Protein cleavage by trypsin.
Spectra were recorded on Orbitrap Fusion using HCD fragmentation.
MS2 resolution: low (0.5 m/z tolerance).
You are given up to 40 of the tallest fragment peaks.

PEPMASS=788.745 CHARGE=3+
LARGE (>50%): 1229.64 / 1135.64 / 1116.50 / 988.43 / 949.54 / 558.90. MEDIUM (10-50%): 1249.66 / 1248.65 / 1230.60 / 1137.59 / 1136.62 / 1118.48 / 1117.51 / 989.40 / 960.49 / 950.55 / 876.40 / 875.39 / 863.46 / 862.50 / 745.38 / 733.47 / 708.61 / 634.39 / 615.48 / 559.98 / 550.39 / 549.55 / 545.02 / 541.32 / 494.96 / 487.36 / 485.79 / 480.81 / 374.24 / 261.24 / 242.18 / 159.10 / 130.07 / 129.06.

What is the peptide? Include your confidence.
1. GGSERETTGIQIWSEVFLINK: high, 99%

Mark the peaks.
261.24: y2, 374.24: y3, 487.36: y4, 634.39: y5, 733.47: y6, 862.50: y7, 949.54: y8, 1135.64: y9, 1248.65: y10, 745.38: y12++, 875.39: b9, 988.43: b10, 494.96: b10++, 1116.50: b11, 558.90: b11++, 1229.64: b12, 615.48: b12++, 708.61: b13++, 129.06: y1-H2O, 130.07: y1-NH3, 485.79: b10-H2O++, 960.49: a10, 159.10: immonium W, 863.46: y7 iso1, 876.40: b9 iso1, 950.55: y8 iso1, 989.40: b10 iso1, 1117.51: b11 iso1, 1136.62: y9 iso1, 1230.60: b12 iso1, 1249.66: y10 iso1

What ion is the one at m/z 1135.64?
Peak at m/z 1135.64, assigned y9: the last 9 residues (WSEVFLINK), charge 1+.

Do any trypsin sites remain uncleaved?
1 missed, following R5.